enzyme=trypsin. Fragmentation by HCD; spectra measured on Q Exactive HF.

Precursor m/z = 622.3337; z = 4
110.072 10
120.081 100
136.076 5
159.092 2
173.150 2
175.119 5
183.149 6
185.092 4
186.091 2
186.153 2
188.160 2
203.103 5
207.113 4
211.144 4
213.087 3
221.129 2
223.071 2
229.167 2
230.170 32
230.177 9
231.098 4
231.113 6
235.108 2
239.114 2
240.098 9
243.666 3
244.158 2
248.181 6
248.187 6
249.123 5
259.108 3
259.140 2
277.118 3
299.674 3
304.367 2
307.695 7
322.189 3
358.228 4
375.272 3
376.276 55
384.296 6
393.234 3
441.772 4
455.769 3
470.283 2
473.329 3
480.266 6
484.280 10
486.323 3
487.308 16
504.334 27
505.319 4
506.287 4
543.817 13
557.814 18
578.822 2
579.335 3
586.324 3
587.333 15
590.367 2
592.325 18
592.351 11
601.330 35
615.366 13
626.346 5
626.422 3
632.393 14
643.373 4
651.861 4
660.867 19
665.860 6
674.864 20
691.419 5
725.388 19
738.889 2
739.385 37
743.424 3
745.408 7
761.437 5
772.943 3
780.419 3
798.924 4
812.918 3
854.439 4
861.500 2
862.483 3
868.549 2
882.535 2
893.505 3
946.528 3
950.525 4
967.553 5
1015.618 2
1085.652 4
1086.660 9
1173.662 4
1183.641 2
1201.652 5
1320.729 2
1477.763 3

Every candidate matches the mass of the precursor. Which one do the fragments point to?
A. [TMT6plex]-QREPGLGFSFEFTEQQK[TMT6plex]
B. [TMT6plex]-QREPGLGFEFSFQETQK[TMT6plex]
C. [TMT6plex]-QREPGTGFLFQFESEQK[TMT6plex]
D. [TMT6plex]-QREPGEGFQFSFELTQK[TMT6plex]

Choice A, [TMT6plex]-QREPGLGFSFEFTEQQK[TMT6plex]. Matched b and y ions per candidate: 18 for A, 13 for B, 5 for C and 5 for D.

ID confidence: 99%
Annotation: imm(F) 120.081, y1 376.276, b11++ 739.385, b9++ 601.330, whole tag 230.170, y2 504.334, b10++ 674.864, b8++ 557.814, b9-H2O++ 592.325, y2-NH3 487.308, y3 632.393, b7++ 484.280, FT-H2O internal 231.113, b10-H2O++ 665.860, FT internal 249.123, TE-CO internal 203.103, b7 967.553, b3-NH3 626.346, b9 1201.652, y4 761.437, b7-NH3 950.525, FS-CO internal 207.113, a9 1173.662, b3 643.373, b13-H2O++ 854.439, TE internal 231.098, b1 358.228, FE internal 277.118, FE-H2O internal 259.108, TE-H2O internal 213.087, y2-H2O 486.323, b12++ 812.918, b5-NH3 780.419, y4-H2O 743.424, b3++ 322.189, b6++ 455.769, b11 1477.763, y5 862.483, b6-NH3 893.505, y2-NH3++ 244.158, FT-CO internal 221.129, FS internal 235.108, b9-H2O 1183.641